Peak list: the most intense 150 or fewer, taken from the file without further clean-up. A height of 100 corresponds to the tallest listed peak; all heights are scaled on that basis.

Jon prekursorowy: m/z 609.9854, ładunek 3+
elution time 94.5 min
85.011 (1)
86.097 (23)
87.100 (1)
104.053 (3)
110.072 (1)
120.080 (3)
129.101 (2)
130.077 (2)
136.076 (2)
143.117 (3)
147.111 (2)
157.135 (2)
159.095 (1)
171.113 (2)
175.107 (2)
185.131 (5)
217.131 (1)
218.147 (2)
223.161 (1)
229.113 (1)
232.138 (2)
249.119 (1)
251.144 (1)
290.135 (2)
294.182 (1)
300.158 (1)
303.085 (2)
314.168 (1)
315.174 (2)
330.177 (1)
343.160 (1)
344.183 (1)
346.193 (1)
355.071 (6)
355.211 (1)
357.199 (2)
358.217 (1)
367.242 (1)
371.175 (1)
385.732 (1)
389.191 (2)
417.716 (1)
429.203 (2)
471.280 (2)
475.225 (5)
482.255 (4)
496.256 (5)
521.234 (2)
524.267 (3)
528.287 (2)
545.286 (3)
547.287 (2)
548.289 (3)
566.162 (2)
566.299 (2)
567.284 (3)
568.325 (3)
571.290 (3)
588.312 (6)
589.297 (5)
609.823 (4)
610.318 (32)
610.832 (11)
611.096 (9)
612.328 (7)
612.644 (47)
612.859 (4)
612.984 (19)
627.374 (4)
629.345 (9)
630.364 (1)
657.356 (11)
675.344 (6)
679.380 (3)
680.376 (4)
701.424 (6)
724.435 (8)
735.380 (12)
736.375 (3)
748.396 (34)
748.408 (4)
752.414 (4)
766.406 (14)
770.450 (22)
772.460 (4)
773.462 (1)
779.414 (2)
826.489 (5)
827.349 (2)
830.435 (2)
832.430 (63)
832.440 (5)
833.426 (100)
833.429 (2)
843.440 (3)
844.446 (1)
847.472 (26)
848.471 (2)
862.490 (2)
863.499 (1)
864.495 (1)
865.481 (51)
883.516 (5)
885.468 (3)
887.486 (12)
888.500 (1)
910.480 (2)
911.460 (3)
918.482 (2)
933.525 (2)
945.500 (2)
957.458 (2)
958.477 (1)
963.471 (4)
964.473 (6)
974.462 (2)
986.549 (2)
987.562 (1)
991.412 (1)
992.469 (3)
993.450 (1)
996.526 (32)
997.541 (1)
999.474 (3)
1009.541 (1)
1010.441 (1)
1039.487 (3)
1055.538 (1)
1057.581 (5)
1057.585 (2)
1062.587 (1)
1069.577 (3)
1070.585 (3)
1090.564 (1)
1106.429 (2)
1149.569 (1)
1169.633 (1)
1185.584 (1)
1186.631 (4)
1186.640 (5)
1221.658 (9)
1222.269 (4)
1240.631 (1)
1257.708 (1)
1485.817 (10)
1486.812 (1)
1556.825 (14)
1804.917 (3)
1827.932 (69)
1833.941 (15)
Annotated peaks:
y_2 +GR: 232.138
y_4 +EN: 475.225
y_5 +I: 588.312
y_6 +F: 735.380
y_7 +P: 832.430
y_8 +M: 963.471
y_10 +SV: 1149.569
y_12++ +SL: 675.344
b_5: 566.299
b_6 +L: 679.380
b_7 +S: 766.406
b_8 +V: 865.481
b_9 +M: 996.526
b_10++ +P: 547.287
b_11 +F: 1240.631
y_4-H2O++: 229.113
y_5-NH3: 571.290
b_5-H2O: 548.289
b_7-H2O: 748.396
b_8-H2O: 847.472
p: 1827.932
L/I immonium: 86.097
M immonium: 104.053
H immonium: 110.072
F immonium: 120.080
L/I immonium isotope: 87.100
y_7 isotope: 833.429
b_8-H2O isotope: 848.471
First choice: HLLDSLSVMPFIENGR, 0.99
Mods: none | Error: -0.3 ppm | Matched intensity: 39% | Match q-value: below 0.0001 | Measured neutral mass: 1826.934 Da | Order not fixed by the main ion series: H1-D4, E13-N14, G15-R16

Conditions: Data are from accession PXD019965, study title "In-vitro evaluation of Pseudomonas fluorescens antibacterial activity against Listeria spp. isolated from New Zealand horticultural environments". Taxonomy: Pseudomonas fluorescens. Sample conditions: material: cells; medium: BHI broth; time: 24 h growth; extract: whole-cell lysate, tryptic digest. Protease for the digest: trypsin. The data come from TripleTOF 6600.